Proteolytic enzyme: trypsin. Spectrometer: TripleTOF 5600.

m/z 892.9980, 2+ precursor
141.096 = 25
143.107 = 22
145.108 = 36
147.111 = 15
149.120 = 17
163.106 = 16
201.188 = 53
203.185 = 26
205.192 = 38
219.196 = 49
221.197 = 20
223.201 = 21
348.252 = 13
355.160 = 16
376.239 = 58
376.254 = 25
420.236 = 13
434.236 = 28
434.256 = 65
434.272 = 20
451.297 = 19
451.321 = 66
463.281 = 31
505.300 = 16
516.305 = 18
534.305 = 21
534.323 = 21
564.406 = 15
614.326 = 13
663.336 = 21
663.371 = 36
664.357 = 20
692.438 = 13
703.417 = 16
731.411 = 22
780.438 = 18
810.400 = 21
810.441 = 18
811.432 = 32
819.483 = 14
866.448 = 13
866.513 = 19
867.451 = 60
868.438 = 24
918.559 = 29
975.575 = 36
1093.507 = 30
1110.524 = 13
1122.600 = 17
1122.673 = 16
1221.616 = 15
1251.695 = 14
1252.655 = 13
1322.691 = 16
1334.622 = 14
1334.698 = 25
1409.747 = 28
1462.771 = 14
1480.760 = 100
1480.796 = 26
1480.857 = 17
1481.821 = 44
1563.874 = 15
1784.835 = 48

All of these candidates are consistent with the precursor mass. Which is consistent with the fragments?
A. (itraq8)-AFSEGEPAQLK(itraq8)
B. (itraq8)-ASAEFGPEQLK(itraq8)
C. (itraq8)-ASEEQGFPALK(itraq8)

B.

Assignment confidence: very strong, 99%
Fragment assignments:
m/z 348.25: a1
m/z 376.25: b1
m/z 451.32: y1
m/z 463.28: b2
m/z 516.31: b3-H2O
m/z 534.32: b3
m/z 564.41: y2
m/z 663.37: b4
m/z 810.44: b5
m/z 867.45: b6
m/z 918.56: y5
m/z 975.58: y6
m/z 1122.67: y7
m/z 1221.62: b9
m/z 1251.70: y8
m/z 1334.70: b10
m/z 1409.75: y10